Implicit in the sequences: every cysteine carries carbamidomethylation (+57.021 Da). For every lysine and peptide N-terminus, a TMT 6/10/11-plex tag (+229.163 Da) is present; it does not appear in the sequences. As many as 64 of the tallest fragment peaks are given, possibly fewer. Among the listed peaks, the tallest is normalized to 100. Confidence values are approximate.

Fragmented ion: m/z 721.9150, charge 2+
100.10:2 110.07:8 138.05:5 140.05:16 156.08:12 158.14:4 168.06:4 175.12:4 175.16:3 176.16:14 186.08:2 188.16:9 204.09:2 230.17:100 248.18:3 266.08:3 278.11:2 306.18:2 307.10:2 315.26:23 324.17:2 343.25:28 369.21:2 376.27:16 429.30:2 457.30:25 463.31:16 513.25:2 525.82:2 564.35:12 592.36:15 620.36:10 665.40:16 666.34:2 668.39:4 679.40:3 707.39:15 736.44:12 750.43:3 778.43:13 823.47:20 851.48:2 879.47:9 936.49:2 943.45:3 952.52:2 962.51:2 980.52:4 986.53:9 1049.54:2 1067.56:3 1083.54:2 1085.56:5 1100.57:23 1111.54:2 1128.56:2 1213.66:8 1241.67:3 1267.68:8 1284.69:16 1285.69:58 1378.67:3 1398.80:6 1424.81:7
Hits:
- INYSATTSK - secure
Modified residues: only the fixed ones
Theoretical neutral mass: 1441.8182 Da
Share of listed intensity explained: 63%
Bonds covered: 8 of 8
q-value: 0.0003
From protein: Aldose 1-epimerase (NEMVEDRAFT_v1g229971, A7SDT3)
Taxon: Nematostella vectensis
Measured neutral mass: 1441.815 Da
Fragment ions:
100.10 2 unknown
110.07 8 unknown
138.05 5 unknown
140.05 16 unknown
156.08 12 unknown
158.14 4 unknown
168.06 4 unknown
175.12 4 unknown
175.16 3 unknown
176.16 14 unknown
186.08 2 unknown
188.16 9 unknown
204.09 2 unknown
230.17 100 tag ion
248.18 3 unknown
266.08 3 unknown
278.11 2 internal NY
306.18 2 unknown
307.10 2 unknown
315.26 23 a1
324.17 2 unknown
343.25 28 b1
369.21 2 unknown
376.27 16 y1
429.30 2 a2
457.30 25 b2
463.31 16 y2
513.25 2 unknown
525.82 2 unknown
564.35 12 y3
592.36 15 a3
620.36 10 b3
665.40 16 y4
666.34 2 unknown
668.39 4 unknown
679.40 3 a4
707.39 15 b4
736.44 12 y5
750.43 3 a5
778.43 13 b5
823.47 20 y6
851.48 2 a6
879.47 9 b6
936.49 2 unknown
943.45 3 unknown
952.52 2 a7
962.51 2 b7-H2O
980.52 4 b7
986.53 9 y7
1049.54 2 b8-H2O
1067.56 3 b8
1083.54 2 y8-NH3
1085.56 5 unknown
1100.57 23 y8
1111.54 2 unknown
1128.56 2 unknown
1213.66 8 unknown
1241.67 3 unknown
1267.68 8 unknown
1284.69 16 unknown
1285.69 58 unknown
1378.67 3 unknown
1398.80 6 unknown
1424.81 7 unknown

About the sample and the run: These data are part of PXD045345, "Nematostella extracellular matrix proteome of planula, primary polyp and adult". The sample is from Nematostella vectensis. The sample: material: decellularized mesoglea (extracellular matrix). Enzymatic digestion was performed using trypsin. Spectra were acquired on Q Exactive.